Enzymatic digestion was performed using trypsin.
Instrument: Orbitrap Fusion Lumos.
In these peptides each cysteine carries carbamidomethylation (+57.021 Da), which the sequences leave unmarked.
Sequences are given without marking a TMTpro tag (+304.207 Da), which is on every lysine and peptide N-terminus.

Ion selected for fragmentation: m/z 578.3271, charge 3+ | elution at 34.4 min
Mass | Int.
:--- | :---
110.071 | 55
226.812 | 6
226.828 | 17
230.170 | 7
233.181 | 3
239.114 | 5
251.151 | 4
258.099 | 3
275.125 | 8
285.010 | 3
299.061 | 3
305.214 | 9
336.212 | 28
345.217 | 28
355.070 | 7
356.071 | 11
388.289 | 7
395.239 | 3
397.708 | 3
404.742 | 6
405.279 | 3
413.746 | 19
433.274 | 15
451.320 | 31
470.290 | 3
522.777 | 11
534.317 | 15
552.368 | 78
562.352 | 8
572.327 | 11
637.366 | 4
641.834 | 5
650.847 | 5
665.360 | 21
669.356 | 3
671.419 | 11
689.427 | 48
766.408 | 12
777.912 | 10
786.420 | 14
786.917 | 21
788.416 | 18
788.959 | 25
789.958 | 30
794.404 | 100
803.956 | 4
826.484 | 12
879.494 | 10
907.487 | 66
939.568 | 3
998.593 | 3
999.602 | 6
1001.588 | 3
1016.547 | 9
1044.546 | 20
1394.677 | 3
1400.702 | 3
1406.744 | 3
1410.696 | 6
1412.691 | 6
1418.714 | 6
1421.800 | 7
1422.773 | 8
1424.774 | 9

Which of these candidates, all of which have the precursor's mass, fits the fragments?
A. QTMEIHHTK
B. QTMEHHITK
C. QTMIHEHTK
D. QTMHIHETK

Select A (QTMEIHHTK). How many b and y ions does each candidate match? 17 for A, 10 for B, 11 for C and 7 for D.

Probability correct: 99%
Annotated peaks: 794.404 is b4, 552.368 is y2, 907.487 is b5, 110.071 is immonium H, 689.427 is y3, 451.320 is y1, 336.212 is y3-H2O 2+, 345.217 is y3 2+, 665.360 is b3, 1044.546 is b6, 413.746 is y4 2+, 433.274 is b1, 534.317 is b2, 826.484 is y4, 766.408 is a4, 522.777 is b6 2+, 572.327 is precursor-H2O 3+, 671.419 is y3-H2O, 879.494 is a5, 305.214 is intact tag, 1016.547 is a6, 275.125 is internal HH, 404.742 is y4-H2O 2+, 239.114 is internal HT, 650.847 is y8 2+, 641.834 is b8 2+, 251.151 is internal IH, 637.366 is a3, 470.290 is y5 2+, 939.568 is y5, 405.279 is a1